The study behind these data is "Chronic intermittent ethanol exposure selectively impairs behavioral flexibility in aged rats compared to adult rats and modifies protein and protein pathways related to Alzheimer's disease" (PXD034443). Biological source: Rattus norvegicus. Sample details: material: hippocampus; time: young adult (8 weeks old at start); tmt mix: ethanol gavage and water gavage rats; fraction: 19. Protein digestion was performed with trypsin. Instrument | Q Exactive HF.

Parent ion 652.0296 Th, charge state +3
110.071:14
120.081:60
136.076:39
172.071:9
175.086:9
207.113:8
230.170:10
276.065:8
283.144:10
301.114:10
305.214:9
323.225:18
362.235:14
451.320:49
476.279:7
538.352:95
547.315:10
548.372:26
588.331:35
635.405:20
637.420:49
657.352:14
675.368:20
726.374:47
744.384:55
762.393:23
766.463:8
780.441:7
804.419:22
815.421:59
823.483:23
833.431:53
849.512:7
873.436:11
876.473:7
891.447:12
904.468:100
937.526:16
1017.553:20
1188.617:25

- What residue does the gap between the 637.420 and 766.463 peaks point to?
  Gap of 129.043 observed, consistent with residue mass 129.043 for glutamate (E).

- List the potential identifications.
  [TMTpro]-GPESSAALNGEVSK[TMTpro]
Reliability: 0.99
Lower-ranked matches: none

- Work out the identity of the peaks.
  172.071: int. NG, 301.114: int. NGE, 305.214: whole tag, 362.235: b1, 451.320: y1, 538.352: y2, 588.331: b3, 637.420: y3, 657.352: b4-H2O, 675.368: b4, 744.384: b5-H2O, 762.393: b5, 766.463: y4, 815.421: b6-H2O, 823.483: y5, 833.431: b6, 876.473: a7, 904.468: b7, 937.526: y6, 1017.553: b8, 1188.617: b10